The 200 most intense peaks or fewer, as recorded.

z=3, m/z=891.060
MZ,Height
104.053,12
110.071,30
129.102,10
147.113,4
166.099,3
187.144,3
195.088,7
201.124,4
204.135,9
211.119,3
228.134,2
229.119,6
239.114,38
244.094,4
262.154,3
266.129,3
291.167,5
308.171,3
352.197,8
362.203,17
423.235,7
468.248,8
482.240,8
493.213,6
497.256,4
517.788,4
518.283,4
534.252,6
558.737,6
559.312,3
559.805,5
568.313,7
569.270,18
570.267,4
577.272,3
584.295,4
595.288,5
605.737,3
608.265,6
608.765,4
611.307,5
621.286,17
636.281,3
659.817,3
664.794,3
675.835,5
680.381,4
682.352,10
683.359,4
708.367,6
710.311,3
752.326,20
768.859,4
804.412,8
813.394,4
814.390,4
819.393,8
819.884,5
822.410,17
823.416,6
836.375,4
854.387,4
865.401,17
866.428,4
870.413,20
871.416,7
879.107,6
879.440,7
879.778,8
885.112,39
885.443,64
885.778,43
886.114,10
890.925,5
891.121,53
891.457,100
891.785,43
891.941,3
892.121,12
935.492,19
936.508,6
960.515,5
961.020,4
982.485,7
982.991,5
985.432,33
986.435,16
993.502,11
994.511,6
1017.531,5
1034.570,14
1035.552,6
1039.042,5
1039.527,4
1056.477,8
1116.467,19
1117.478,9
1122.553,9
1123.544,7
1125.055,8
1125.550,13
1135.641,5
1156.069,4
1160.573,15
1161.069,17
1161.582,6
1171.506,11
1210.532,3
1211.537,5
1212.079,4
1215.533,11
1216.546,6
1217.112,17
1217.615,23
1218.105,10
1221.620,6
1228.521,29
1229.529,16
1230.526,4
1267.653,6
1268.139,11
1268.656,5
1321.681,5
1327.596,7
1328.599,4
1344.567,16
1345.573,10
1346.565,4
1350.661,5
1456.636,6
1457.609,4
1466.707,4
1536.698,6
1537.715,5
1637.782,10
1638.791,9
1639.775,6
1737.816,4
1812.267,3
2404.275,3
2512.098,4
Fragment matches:
ion	m/z
b8	985.432
y12	1228.521
y8	870.413
b9	1116.467
y5	569.270
y12 isotope	1229.529
b11	1344.567
b8 isotope	986.435
Imm-M	104.053
b10	1215.533
y11	1171.506
b11 isotope	1345.573
y6	682.352
b9 isotope	1117.478
y10	1056.477
y4	482.240
y13	1327.596
y8 isotope	871.416
b10 isotope	1216.546
b8++	493.213
y14	1456.636
b10++	608.265
b9++	558.737
y12-H2O isotope	1211.537
int. GDA	244.094
b11 2nd isotope	1346.565
y13 isotope	1328.599
b7-H2O	836.375
b7	854.387
y6 isotope	683.359
y7	813.394
y12 2nd isotope	1230.526
b10++ isotope	608.765
y12-H2O	1210.532
y2	262.154
Best candidate: ERNYFGSMMVEVGDADGMISGYSR
Conf.: high, 99%
Lower-ranked matches: none
PTMs: none; Calculated mass: 2670.1513 Da; Matched intensity: 24%; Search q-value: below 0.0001; Source protein: Malic protein NAD-binding protein (Celly_1875, F0RCK1); Residues: 532-555; Protein's organism: Cellulophaga lytica; Neutral mass: 2670.158 Da
Likely interfering peptide: HTIAGDINLVTADEVEKLMSGDASGK, 3+, precursor 891.12. Ions: y1 147.113, y2 204.135, b2 239.114, y3 291.167, b3 352.197, y4 362.203, b4 423.235, y6 534.252, b6 595.288, y7 621.286, b7 708.367, y8 752.326, b8 822.410, b9 935.492, y10 993.502, b10 1034.570, y11 1122.553, y12 1221.620, b13 1321.681, y13 1350.661

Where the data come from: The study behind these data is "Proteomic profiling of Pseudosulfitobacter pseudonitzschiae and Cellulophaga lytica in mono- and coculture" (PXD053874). The study's record names Cellulophaga lytica and Pseudosulfitobacter pseudonitzschiae. The sample: material: cells from agar colonies; medium: RMAR agar (1.2% agar). The proteins had been digested by trypsin. Fragmentation by HCD; spectra measured on Orbitrap Exploris 480.